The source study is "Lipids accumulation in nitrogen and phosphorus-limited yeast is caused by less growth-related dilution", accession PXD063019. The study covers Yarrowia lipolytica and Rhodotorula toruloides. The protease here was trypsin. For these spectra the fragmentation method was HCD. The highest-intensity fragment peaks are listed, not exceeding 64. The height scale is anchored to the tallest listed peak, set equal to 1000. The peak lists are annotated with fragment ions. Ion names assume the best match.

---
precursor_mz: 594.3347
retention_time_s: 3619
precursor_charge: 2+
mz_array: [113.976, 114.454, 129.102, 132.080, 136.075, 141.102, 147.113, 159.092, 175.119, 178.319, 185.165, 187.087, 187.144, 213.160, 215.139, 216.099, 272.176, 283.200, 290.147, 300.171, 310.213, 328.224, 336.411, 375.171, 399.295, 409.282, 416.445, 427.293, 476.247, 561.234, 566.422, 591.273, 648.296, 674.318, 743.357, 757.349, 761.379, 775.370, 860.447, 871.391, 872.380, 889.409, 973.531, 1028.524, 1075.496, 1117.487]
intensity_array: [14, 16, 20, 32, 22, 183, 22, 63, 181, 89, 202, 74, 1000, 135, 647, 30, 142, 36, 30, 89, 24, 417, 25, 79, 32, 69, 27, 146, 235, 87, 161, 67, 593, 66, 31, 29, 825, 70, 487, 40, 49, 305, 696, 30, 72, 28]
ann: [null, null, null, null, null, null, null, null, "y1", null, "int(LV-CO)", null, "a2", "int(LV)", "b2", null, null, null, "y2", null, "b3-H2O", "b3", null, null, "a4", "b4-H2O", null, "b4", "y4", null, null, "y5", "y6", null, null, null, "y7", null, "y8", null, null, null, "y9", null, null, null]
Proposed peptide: TILVLGDSVDR [secure]
Elemental formula: C51H90N14O18 | Monoisotopic mass: 1186.6558 Da | Intensity explained: 75% | Bonds covered: 8 of 10 | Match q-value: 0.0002 | Precursor neutral mass: 1186.655 Da | Stretches of unproven order: T1-I2, S8-V9
Apparently also in the isolation window: IWNTIGEC[Nethylmaleimide]K (2+, m/z 594.79): 147.113 y1 | 300.171 b2 | 375.171 y2 | 561.234 y4 | 674.318 y5 | 775.370 y6 | 889.409 y7